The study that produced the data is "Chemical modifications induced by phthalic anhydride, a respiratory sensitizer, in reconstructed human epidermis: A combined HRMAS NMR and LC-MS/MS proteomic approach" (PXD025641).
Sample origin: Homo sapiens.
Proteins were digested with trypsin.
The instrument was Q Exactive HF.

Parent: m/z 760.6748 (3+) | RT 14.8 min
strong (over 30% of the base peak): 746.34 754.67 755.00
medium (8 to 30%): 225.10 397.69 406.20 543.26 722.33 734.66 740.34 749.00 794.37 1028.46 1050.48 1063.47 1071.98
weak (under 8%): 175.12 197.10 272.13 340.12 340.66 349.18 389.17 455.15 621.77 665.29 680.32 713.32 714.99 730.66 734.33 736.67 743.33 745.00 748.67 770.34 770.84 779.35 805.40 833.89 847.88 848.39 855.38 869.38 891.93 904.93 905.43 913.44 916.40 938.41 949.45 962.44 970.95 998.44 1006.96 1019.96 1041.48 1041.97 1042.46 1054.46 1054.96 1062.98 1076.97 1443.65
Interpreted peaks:
175.12,y1
197.10,a2
225.10,b2
272.13,y5^2
340.12,b3
340.66,y6^2
349.18,y3
389.17,y4-17
397.69,y7^2
406.20,y4
455.15,b4
543.26,y5
621.77,b12^2
665.29,b13^2
680.32,y6
714.99,y20^3
754.67,parent-18^3
755.00,parent-17^3
794.37,y7
805.40,y15^2
869.38,b16^2
904.93,y17-17^2
905.43,y17-17^2 iso1
913.44,y17^2
962.44,y18-17^2
970.95,y18^2
1019.96,y19-17^2
1028.46,y19^2
1062.98,y20-18^2
1063.47,y20-17^2
1071.98,y20^2
Call: HSDDSERLSGSASR[Deamidated]NHHGSSR (prob. 55%); else HSDDSERLSGSASRN[Deamidated]HHGSSR (prob. 35%)
These differ only in where the modification sits.